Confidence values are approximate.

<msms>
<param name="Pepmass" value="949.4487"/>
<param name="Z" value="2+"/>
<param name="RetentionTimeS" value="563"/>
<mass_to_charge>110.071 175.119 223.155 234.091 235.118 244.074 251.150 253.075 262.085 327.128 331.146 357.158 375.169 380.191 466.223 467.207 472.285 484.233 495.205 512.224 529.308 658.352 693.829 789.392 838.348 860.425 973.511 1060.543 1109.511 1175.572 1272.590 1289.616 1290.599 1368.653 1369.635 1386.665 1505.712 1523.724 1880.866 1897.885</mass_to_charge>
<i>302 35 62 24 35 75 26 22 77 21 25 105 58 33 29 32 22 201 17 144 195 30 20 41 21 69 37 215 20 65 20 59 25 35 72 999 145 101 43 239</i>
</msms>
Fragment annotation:
ion	m/z
y1	175.119
y4	472.285
y5	529.308
y6	658.352
y7	789.392
y8	860.425
y9	973.511
y10	1060.543
y11	1175.572
y12	1289.616
y13	1386.665
y13++	693.829
y14	1523.724
b2	262.085
b3	375.169
b4	512.224
b7	838.348
b10	1109.511
y12-NH3	1272.590
y13-H2O	1368.653
y13-NH3	1369.635
y14-H2O	1505.712
b2-H2O	244.074
b3-H2O	357.158
a2	234.091
a4	484.233
p	1897.885
int LH-CO	223.155
int HP	235.118
int LH	251.150
int PND	327.128
immonium H	110.071
Proposed peptide: C(+57.02)TLHPNDSLAMEGPLSR
Probability correct: 99%
Mods: carbamidomethylation on C1 | Error: +0.3 ppm | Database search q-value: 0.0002 | Neutral mass: 1896.883 Da

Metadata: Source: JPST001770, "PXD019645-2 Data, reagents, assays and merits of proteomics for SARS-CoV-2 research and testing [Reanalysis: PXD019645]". Proteolysis: trypsin. Instrument | Orbitrap Fusion Lumos.